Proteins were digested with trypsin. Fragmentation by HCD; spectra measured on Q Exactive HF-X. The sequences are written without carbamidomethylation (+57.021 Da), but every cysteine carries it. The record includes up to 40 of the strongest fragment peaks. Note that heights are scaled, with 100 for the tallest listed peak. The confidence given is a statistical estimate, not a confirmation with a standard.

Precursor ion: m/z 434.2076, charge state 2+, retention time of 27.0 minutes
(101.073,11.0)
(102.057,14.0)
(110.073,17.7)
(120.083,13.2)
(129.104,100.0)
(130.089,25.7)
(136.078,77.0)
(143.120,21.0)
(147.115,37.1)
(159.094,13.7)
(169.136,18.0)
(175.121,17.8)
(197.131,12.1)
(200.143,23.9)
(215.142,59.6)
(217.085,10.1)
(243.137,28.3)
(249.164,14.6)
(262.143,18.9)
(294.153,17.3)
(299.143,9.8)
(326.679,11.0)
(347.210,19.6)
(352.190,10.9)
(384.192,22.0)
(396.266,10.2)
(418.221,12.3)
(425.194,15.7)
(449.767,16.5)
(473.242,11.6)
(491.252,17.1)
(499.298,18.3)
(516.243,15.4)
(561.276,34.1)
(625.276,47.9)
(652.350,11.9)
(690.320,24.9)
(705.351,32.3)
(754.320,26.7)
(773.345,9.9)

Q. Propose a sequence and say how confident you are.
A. IEAEMM(ox)K
Confidence: 0.95
Other contenders: IEAEM(ox)MK (confidence 0.05)

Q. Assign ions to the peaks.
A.
102.057	immonium E
129.104	y1-H2O
130.089	y1-NH3
147.115	y1
215.142	a2
243.137	b2
294.153	y2
425.194	y3
561.276	y5-CH4SO
625.276	y5
690.320	y6-CH4SO
754.320	y6

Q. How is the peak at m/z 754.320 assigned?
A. The signal at m/z 754.320 is annotated y6: the last 6 residues (EAEMMK), charge 1+.

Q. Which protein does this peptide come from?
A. Threonine--tRNA ligase (thrS, A0A2R7ZZW9, Carnobacterium divergens), residues 122 to 128; number of other genes with the same peptide: 1.

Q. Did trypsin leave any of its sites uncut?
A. It has none.